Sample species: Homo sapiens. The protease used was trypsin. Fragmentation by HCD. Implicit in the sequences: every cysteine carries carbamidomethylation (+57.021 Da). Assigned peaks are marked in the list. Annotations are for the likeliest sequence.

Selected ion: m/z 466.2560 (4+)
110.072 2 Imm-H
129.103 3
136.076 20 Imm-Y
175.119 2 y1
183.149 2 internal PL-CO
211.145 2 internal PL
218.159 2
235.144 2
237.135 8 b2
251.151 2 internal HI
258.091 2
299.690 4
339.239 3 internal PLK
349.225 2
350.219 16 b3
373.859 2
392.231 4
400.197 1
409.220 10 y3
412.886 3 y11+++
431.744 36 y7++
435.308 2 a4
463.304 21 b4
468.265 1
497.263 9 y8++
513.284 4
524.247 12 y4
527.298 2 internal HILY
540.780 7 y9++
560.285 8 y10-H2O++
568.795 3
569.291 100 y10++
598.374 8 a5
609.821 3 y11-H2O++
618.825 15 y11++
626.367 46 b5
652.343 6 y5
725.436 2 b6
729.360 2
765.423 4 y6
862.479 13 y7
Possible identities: {"VHILYVGSMPLKN(deam)SFR": "99%"}
Formula: C86H136N22O22S
Calculated mass: 1860.9920 Da
Bond coverage: 13 of 15
Taxon: Homo sapiens
Precursor neutral mass: 1860.995 Da
Residues whose order the peaks leave open: V1-H2, S14-F15